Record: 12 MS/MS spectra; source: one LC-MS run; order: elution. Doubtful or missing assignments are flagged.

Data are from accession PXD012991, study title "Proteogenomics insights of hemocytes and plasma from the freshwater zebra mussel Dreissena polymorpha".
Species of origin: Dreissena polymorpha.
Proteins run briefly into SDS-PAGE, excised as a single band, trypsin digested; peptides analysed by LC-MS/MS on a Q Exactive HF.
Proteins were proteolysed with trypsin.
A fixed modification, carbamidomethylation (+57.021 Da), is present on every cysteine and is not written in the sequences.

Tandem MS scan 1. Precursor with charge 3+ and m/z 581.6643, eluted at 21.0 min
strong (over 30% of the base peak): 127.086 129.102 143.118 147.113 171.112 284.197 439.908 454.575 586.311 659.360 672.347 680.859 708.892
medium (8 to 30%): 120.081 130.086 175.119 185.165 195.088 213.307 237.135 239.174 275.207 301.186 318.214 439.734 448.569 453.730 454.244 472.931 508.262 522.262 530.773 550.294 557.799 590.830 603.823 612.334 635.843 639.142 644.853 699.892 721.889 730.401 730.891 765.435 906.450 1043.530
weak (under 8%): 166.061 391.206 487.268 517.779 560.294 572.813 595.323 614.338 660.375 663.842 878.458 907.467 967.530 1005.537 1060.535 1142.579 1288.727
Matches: unknown

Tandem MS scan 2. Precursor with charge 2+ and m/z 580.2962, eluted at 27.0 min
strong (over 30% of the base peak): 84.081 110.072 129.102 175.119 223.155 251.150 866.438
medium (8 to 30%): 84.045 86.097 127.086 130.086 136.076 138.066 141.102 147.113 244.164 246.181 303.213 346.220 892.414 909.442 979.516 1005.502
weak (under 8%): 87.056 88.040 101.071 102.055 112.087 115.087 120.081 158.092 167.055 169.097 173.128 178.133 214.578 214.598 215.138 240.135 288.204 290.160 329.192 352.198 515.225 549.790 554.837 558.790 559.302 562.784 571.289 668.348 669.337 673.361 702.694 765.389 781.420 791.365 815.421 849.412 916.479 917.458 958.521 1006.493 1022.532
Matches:
* HLTGEFEK(carb)R 90%
Peaks accounted for: immonium E-H2O = 84.05; immonium L/I = 86.10; immonium E = 102.06; immonium H = 110.07; immonium R-NH3 = 112.09; immonium F = 120.08; y(1)-NH3 = 158.09; y(1) = 175.12; internal LT = 215.14; a(2) = 223.16; b(2) = 251.15; y(2)-NH3 = 329.19; y(2) = 346.22; b(3) = 352.20; p-H2O++ = 571.29; y(6)-NH3 = 791.37; y(7)-NH3 = 892.41; y(7) = 909.44; y(8)-NH3 = 1005.50; y(8) = 1022.53

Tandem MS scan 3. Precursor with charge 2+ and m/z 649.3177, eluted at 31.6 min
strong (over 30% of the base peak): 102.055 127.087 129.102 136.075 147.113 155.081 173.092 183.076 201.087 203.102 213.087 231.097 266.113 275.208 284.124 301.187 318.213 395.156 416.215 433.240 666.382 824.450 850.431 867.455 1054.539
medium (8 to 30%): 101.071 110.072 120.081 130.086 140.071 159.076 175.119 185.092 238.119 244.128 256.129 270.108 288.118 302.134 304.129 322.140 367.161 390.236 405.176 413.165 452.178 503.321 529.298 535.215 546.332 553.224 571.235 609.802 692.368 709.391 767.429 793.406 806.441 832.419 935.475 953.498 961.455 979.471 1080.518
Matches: no confident match

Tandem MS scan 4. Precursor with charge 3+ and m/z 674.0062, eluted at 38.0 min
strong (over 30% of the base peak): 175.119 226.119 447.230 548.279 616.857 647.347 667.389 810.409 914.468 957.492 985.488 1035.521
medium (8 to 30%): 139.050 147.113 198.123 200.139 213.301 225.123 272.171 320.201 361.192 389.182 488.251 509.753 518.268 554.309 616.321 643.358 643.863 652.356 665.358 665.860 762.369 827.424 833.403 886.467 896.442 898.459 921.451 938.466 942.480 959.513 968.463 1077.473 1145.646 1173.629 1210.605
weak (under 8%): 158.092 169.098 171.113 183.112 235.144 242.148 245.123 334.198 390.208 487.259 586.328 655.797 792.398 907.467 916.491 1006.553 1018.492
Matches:
* RPK(carb)EICSAPQYVTGGASR 90%
Peaks accounted for: y(1)-NH3 = 158.09; internal AP = 169.10; y(1) = 175.12; internal PQ-CO = 198.12; internal PQ = 226.12; y(2)-NH3 = 245.12; b(5)++ = 334.20; internal PQY = 389.18; y(4) = 390.21; y(5) = 447.23; internal PQYV = 488.25; y(10)-NH3++ = 509.75; y(10)++ = 518.27; y(6) = 548.28; b(4) = 554.31; y(7) = 647.35; b(5) = 667.39; y(8)-H2O = 792.40; y(8) = 810.41; b(6) = 827.42; b(7)-H2O = 896.44; y(9)-NH3 = 921.45; y(9) = 938.47; a(8) = 957.49; b(8)-NH3 = 968.46; b(8) = 985.49; y(10)-NH3 = 1018.49; y(10) = 1035.52; b(10) = 1210.61

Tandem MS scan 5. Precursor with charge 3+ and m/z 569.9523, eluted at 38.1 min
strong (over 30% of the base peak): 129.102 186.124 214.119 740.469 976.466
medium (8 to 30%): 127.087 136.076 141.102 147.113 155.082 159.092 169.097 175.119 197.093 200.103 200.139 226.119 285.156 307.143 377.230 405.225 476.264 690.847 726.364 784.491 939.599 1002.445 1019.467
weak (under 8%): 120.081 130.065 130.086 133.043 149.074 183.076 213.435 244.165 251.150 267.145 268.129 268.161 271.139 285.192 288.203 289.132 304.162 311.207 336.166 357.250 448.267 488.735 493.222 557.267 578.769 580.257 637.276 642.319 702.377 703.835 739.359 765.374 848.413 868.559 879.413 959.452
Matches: no reliable match

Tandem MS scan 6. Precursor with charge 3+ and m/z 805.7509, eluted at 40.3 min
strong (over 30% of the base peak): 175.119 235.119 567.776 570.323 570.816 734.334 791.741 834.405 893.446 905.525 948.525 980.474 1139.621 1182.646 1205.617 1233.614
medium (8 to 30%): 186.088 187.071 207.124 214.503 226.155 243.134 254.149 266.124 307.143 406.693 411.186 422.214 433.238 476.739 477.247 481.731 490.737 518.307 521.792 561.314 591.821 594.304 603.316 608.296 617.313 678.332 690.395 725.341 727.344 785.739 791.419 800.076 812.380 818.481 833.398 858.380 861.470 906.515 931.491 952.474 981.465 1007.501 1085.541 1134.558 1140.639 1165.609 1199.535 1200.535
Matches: none found

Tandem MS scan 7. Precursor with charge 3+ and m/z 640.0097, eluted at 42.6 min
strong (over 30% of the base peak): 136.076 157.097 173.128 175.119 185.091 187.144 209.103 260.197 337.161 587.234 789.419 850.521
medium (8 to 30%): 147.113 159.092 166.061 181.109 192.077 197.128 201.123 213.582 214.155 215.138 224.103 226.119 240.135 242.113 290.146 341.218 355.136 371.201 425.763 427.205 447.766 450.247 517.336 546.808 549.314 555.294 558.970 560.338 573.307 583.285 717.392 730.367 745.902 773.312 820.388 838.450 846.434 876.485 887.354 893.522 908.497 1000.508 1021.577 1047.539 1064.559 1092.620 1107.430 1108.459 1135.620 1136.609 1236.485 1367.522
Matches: unknown

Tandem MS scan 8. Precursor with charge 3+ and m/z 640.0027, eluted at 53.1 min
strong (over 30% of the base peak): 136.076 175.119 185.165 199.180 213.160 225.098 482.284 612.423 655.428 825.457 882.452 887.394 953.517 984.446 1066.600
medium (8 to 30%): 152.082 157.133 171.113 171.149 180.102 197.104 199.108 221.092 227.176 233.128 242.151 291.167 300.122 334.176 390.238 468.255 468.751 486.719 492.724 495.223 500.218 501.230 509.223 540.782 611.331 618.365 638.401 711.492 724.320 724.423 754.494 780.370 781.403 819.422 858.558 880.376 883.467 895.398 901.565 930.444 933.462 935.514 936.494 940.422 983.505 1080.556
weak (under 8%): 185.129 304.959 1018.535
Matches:
* HSPSDLENHFVPLVK(carb)R 40%
Peaks accounted for: y(1) = 175.12; a(2) = 197.10; b(2) = 225.10; b(9)-H2O++ = 500.22; b(9)++ = 509.22; y(5)-NH3 = 638.40; y(5) = 655.43; y(6) = 754.49; b(8) = 880.38; y(15)-NH3++ = 882.45; y(7) = 901.57

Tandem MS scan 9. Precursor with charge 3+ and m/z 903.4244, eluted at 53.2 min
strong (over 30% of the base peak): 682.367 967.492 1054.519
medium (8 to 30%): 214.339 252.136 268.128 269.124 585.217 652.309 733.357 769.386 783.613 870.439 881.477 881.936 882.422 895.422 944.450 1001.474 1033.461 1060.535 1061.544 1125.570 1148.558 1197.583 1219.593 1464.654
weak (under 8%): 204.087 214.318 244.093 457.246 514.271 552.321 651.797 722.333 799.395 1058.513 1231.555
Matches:
* NATLGLNDPDADADQAASPTSPAGPNAR via the M+1 peak 90%
Peaks accounted for: internal DQ = 244.09; b(3)-H2O = 269.12; b(5) = 457.25; y(5) = 514.27; b(6)-H2O = 552.32; internal PDADAD = 585.22; y(7) = 682.37; y(8) = 769.39; b(8) = 799.40; y(9) = 870.44; y(10) = 967.49; y(11) = 1054.52; y(12) = 1125.57

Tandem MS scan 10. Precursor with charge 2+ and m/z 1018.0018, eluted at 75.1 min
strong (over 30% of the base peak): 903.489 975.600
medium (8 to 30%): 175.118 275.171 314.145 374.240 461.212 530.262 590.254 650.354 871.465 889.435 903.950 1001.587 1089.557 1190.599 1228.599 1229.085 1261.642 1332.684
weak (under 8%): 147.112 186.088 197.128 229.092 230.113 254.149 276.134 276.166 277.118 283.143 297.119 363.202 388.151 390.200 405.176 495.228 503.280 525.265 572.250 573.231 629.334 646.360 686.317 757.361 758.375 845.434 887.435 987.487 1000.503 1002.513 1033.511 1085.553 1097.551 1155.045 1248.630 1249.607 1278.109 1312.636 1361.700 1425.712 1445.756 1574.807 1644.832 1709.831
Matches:
* NNPPSVLYM(ox)LGADEGALTR via the M+1 peak 75%
Peaks accounted for: y(1) = 175.12; b(2) = 229.09; y(2) = 276.17; y(6)-NH3 = 629.33; y(6) = 646.36; y(9) = 889.44; y(10) = 1002.51; y(11)-CH4SO = 1085.55; y(12) = 1312.64; y(13)-CH4SO = 1361.70; y(13) = 1425.71

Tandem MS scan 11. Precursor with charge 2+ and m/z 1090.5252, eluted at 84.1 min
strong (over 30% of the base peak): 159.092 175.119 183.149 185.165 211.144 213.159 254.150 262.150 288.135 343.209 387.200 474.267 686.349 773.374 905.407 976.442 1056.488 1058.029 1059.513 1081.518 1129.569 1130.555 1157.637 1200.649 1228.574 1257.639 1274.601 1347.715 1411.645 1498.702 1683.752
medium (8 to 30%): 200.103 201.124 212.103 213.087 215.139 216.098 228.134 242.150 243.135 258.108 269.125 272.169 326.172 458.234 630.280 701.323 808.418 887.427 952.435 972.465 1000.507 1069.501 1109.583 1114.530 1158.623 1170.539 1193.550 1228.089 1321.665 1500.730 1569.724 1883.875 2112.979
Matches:
* LSALDDGWKELLQM(ox)WDSR via the M+1 peak 60%
Peaks accounted for: immonium W = 159.09; y(1) = 175.12; b(2) = 201.12; b(3)-H2O = 254.15; y(2) = 262.15; p-CH4SO++ = 1058.03; p-NH3++ = 1081.52; y(9)-CH4SO = 1129.57; y(9) = 1193.55; y(10) = 1321.67

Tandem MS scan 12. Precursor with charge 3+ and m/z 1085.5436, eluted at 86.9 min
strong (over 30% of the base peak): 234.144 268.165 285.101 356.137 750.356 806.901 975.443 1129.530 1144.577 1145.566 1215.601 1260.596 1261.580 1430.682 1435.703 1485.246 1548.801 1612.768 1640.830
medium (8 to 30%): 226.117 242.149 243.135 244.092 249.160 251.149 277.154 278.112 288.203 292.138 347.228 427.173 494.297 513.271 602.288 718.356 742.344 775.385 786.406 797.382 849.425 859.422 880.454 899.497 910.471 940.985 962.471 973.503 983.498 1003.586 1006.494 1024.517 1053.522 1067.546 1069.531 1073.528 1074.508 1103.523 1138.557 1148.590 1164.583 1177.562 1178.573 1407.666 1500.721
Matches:
* M(ox)HAAYIRPGGVSQDLPLGLMDDIYEFISK via the M+2 peak 98%
Peaks accounted for: y(2) = 234.14; internal QD = 244.09; internal YI-CO = 249.16; internal PLG = 268.17; internal YI = 277.15; b(2) = 285.10; b(3)-CH4SO = 292.14; y(3) = 347.23; b(3) = 356.14; b(4) = 427.17; y(4) = 494.30; b(14)++ = 750.36; y(6) = 786.41; b(15)++ = 806.90; b(7) = 859.42; y(7) = 899.50; b(20)-H2O++ = 1053.52; y(9) = 1129.53; b(22)++ = 1177.56; y(10) = 1260.60; y(12) = 1430.68; b(14)-CH4SO = 1435.70; b(15) = 1612.77; y(14) = 1640.83